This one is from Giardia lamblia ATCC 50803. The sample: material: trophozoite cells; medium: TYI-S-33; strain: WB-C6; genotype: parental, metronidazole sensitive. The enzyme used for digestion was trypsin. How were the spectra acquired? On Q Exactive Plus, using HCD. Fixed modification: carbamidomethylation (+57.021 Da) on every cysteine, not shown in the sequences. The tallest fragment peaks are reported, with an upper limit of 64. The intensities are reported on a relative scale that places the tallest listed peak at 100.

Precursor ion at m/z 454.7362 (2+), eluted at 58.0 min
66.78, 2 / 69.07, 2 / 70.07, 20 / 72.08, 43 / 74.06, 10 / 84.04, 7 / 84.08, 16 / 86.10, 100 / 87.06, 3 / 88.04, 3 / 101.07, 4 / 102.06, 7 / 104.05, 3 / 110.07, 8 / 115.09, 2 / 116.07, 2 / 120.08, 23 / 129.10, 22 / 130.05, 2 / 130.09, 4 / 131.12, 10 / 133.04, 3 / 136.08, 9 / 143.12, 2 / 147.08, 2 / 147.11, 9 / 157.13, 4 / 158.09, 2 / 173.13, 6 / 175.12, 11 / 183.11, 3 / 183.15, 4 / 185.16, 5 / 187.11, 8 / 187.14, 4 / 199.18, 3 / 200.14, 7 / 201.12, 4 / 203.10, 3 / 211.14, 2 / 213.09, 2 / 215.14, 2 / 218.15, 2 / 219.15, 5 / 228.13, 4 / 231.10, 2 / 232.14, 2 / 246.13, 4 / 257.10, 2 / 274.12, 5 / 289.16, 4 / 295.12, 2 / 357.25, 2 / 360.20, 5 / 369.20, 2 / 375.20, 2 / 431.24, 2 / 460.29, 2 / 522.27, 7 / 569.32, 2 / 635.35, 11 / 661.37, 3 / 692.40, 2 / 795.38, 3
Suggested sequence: LCLFAER (99%)
Modifications: only the fixed ones
Theoretical neutral mass: 907.4586 Da
Bond coverage: 5 of 6
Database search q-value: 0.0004
Protein: Adaptor protein complex large chain subunit BetaA (GL50803_0015339, E2RU20)
Order not fixed by the main ion series: A5-E6
Peak identities: [(86.10, "immonium L/I"), (120.08, "immonium F"), (175.12, "y1+"), (635.35, "y5+"), (102.06, "immonium E"), (84.04, "immonium E-H2O"), (522.27, "y4+"), (274.12, "b2+"), (246.13, "a2+"), (795.38, "y6+"), (133.04, "immonium C(cam)"), (375.20, "y3+"), (158.09, "y1-NH3+")]